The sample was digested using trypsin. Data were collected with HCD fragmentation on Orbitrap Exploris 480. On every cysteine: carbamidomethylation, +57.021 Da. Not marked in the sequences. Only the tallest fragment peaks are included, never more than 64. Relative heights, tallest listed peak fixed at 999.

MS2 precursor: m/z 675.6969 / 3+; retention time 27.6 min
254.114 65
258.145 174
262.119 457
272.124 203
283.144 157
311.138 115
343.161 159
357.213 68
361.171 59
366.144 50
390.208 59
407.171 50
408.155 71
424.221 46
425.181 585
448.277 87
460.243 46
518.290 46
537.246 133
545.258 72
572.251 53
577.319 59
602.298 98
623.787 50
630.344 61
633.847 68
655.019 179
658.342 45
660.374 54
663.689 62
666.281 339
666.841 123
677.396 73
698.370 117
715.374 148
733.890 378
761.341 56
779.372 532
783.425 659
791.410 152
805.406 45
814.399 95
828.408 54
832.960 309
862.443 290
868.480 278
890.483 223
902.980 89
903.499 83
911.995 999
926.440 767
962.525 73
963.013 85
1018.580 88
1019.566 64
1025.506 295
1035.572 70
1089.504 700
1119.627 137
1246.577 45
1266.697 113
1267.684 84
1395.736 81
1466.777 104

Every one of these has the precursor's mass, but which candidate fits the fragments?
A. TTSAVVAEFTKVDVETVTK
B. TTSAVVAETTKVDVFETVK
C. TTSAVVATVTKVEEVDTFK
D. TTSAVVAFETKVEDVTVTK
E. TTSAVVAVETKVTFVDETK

Answer: A (TTSAVVAEFTKVDVETVTK). b and y ions that find a matching peak: 20 for A, 14 for B, 12 for C, 17 for D and 12 for E.

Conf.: firm
Fragment annotation: 448.277 y4, 577.319 y5, 791.410 y7, 890.483 y8, 1018.580 y9, 1119.627 y10, 1266.697 y11, 633.847 y11^2+, 1395.736 y12, 698.370 y12^2+, 1466.777 y13, 733.890 y13^2+, 783.425 y14^2+, 832.960 y15^2+, 868.480 y16^2+, 911.995 y17^2+, 962.525 y18^2+, 361.171 b4, 460.243 b5, 630.344 b7, 272.124 b3-18, 343.161 b4-18, 666.841 b13-17^2+, 258.145 internal-SAV, 357.213 internal-SAVV
Looks chimeric with: NFYFLEM(ox)NTR, charge 2, m/z 675.81; its peaks: 262.119 b2, 390.208 y3, 425.181 b3, 537.246 y4, 572.251 b4, 779.372 y6, 926.440 y7, 1089.504 y8